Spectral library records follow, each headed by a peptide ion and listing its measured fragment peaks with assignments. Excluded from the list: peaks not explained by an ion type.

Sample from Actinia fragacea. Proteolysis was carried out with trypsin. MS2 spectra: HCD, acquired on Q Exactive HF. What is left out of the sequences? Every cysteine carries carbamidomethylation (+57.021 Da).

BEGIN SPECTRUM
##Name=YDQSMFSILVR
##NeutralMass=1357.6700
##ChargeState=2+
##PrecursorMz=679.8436
# m/z  Height  assignment
136.076  100  Y immonium
952.528  57  y8
734.458  48  y6
120.081  47  F immonium
175.119  38  y1
865.498  36  y7
587.388  33  y5
101.071  29  Q immonium
104.053  23  M immonium
251.104  18  a2
1080.586  18  y9
1195.616  15  y10
387.273  14  y3
531.793  12  y9-H2O(2+)
476.178  10  b4-H2O
279.098  10  b2
407.158  8  b3
1063.565  8  y9-NH3
158.093  7  y1-NH3
274.187  7  y2
500.356  6  y4
END SPECTRUM
Estimated probability: 0.99

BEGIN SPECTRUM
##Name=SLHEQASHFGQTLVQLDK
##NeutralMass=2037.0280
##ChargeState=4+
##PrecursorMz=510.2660
# m/z  Height  assignment
129.103  100  y1-H2O
602.352  100  y5
120.081  94  F immonium
147.113  72  y1
110.072  69  H immonium
611.784  68  b11(2+)
653.302  67  b12-H2O(2+)
262.140  59  y2
201.124  57  b2
173.129  57  a2
101.072  55  Q immonium
375.224  50  y3
486.255  50  y4-NH3
503.283  42  y4
130.087  41  y1-NH3
338.183  28  b3
485.273  28  y4-H2O
547.754  25  b10(2+)
102.056  24  E immonium
662.307  23  b12(2+)
445.710  19  b8(2+)
467.225  16  b4
244.129  15  y2-H2O
519.244  15  b9(2+)
648.311  14  b6-H2O
341.219  12  int. LVQ
890.417  11  b8
357.178  10  int. QLD
183.113  10  b2-H2O
END SPECTRUM
Estimated probability: 0.99

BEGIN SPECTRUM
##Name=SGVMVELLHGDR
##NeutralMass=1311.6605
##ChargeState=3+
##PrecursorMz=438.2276
# m/z  Height  assignment
203.121  100  int. VM-CO
839.435  98  y7
484.225  74  y4
597.307  63  y5
710.391  54  y6
347.165  52  y3
175.119  47  y1
104.053  46  M immonium
231.115  46  int. VM
129.102  40  int. GV-CO
469.755  35  y8(2+)
145.060  34  b2
242.616  31  y4(2+)
229.118  30  int. VE
360.158  30  int. MVE
420.222  29  y7(2+)
535.274  29  y9(2+)
244.129  28  b3
110.071  27  H immonium
117.066  26  a2
201.123  21  int. VE-CO
939.505  20  y8 13C
938.503  20  y8
411.217  15  y7-H2O(2+)
355.700  15  y6(2+)
342.201  13  int. VEL
102.055  13  E immonium
157.097  11  int. GV
821.420  11  y7-H2O
216.133  10  a3
END SPECTRUM
Estimated probability: 0.99

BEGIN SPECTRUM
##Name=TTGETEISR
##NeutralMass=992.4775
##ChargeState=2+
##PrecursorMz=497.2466
# m/z  Height  assignment
791.390  100  y7
175.119  61  y1
175.108  41  a2
262.152  33  y2
605.327  33  y5
102.056  24  E immonium
203.103  22  b2
734.369  18  y6
486.268  17  y4-H2O
112.087  13  R-NH3 immonium
375.235  12  y3
185.092  12  b2-H2O
158.093  11  y1-NH3
242.113  9  b3-H2O
504.278  8  y4
END SPECTRUM
Estimated probability: 0.99

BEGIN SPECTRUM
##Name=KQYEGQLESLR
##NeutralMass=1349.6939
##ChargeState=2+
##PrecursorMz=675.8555
# m/z  Height  assignment
1094.547  100  y9
175.119  74  y1
802.443  52  y7
240.135  44  b2-NH3
931.486  36  y8
1222.605  33  y10
136.076  32  Y immonium
101.072  25  Q immonium
667.344  25  p-NH3(2+)
102.056  22  E immonium
239.151  20  b2-H2O
288.203  18  y2
101.108  17  a1
1205.582  17  y10-NH3
375.237  16  y3
257.161  15  b2
602.800  13  y10-H2O(2+)
617.364  13  y5
504.280  13  y4
158.093  10  y1-NH3
330.168  9  int. LES
END SPECTRUM
Estimated probability: 0.99

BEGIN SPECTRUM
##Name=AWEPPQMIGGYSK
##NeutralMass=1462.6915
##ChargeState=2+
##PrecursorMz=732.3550
# m/z  Height  assignment
539.274  100  y10(2+)
1077.540  71  y10
258.124  56  b2
230.130  28  a2
980.487  27  y9
129.103  26  y1-H2O
490.747  26  y9(2+)
136.076  19  Y immonium
511.251  17  y5
143.118  16  int. IG-CO
147.113  15  y1
755.376  12  y7
171.113  12  int. IG
624.336  10  y6
1206.582  8  y11
102.056  8  E immonium
234.145  7  y2
1188.574  7  y11-H2O
226.119  7  int. PQ
567.296  6  int. PPQMI
883.436  6  y8
159.092  5  W immonium
323.172  5  int. PPQ
130.087  5  y1-NH3
199.108  5  int. EP-CO
101.072  4  Q immonium
228.135  4  int. IGG
209.093  4  int. EP-H2O
387.165  4  b3
227.103  3  int. EP
1059.524  3  y10-H2O
END SPECTRUM
Estimated probability: 0.99